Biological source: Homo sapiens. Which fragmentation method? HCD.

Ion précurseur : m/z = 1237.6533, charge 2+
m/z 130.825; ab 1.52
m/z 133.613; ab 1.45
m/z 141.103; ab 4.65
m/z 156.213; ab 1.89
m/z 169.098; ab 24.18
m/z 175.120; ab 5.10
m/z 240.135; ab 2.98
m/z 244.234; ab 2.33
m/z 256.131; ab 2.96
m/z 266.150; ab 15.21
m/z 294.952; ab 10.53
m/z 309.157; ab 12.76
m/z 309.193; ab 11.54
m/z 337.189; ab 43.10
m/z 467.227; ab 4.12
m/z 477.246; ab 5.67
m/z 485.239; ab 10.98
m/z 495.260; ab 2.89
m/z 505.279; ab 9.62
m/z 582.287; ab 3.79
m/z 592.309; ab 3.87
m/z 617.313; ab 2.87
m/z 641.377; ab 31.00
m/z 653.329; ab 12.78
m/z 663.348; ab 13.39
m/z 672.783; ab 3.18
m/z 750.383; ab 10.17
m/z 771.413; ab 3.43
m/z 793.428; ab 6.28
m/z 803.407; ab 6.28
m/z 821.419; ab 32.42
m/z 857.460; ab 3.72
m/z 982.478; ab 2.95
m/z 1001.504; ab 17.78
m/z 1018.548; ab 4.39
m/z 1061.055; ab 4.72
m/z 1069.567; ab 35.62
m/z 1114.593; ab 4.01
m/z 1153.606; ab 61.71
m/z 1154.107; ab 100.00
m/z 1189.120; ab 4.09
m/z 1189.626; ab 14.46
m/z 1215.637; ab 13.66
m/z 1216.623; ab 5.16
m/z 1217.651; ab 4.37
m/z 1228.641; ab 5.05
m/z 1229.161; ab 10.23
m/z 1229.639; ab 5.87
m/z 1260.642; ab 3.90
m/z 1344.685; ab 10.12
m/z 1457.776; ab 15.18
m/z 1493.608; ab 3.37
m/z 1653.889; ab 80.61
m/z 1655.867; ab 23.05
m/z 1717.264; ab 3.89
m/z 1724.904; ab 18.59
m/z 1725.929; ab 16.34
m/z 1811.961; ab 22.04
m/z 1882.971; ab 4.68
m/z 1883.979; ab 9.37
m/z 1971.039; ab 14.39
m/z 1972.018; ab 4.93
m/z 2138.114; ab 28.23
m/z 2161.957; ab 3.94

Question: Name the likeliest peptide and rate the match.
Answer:
* PAPAPASASAPVLETLGSSEPAGGALR - 99%

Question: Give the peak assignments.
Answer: 1154.107 is y(25)²⁺ isotope, 1653.889 is y(17), 1153.606 is y(25)²⁺, 337.189 is b(4), 1069.567 is y(23)²⁺, 821.419 is b(10), 641.377 is y(7), 2138.114 is y(23), 169.098 is b(2), 1811.961 is y(19), 1724.904 is y(18), 1001.504 is y(11), 266.150 is b(3), 1457.776 is y(15), 1215.637 is y(13), 663.348 is b(8), 309.193 is a(4), 485.239 is internal-PASASA, 750.383 is b(9), 1344.685 is y(14), 505.279 is b(6), 1883.979 is y(20) isotope, 793.428 is a(10), 803.407 is b(10)-H2O, 175.120 is y(1), 1228.641 is precursor-H2O²⁺, 1061.055 is y(23)-NH3²⁺, 1882.971 is y(20), 141.103 is a(2), 1189.120 is y(26)²⁺, 1114.593 is y(12), 592.309 is b(7), 857.460 is y(9), 240.135 is internal-APA, 256.131 is internal-PAS, 495.260 is internal-PAPASA

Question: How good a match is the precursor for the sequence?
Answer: The mass error is +4.4 ppm, as the calculated m/z is 1237.6479.

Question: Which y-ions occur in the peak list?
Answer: y1, y7, y9, y11, y12, y13, y14, y15, y17, y18, y19, y20, y23, y25 and y26.

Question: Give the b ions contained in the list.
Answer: b2, b3, b4, b6, b7, b8, b9 and b10.